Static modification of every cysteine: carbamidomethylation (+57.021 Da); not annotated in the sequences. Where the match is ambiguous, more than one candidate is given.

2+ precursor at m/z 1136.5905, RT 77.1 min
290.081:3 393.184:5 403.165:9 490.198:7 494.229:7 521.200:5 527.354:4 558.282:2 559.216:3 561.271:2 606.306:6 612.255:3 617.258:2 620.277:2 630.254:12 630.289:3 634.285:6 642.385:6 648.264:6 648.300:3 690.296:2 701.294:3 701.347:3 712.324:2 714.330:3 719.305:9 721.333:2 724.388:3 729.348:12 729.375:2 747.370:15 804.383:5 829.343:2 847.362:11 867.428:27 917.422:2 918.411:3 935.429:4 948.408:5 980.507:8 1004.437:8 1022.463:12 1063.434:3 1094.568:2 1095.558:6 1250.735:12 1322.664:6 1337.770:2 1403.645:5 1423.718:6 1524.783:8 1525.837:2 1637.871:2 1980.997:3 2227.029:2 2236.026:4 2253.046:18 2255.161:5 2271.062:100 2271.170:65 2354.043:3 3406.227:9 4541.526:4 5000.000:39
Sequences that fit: {"VFAENSVGMSPPLTTVDPIVAK": "90%"}
Mods: none | Precursor error: -6.9 ppm | Residues the ladder does not order: V1-N5, P11-V16, P18-K22
Assigned peaks: y5 527.354, y6 +D 642.385, y12 1250.735, y13 +S 1337.770, y15 +GM 1525.837, b5 561.271, b6 +S 648.300, b7 +V 747.370, b8 +G 804.383, b9 +M 935.429, b10 +S 1022.463, b6-H2O 630.289, b7-H2O 729.348, b9-H2O 917.422, b9-NH3 918.411, b10-H2O 1004.437
Probable co-eluting peptide: CELSSAAQTDINLPYLTMDK/2 at m/z 1135.54, with b2 290.081, y3 393.184, b3 403.165, b4 490.198, y4 494.229, b6 648.264, b7 719.305, b8 847.362, y7 867.428, b9 948.408, b10 1063.434, y11 1322.664, b13 1403.645, y12 1423.718, y18 1980.997

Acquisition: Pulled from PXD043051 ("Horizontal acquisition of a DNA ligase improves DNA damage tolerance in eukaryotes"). The analysed material came from Adineta vaga. Recorded for this sample: material: whole animal soluble protein extract. Peptides were generated by digestion with trypsin. Spectra were acquired on timsTOF Pro.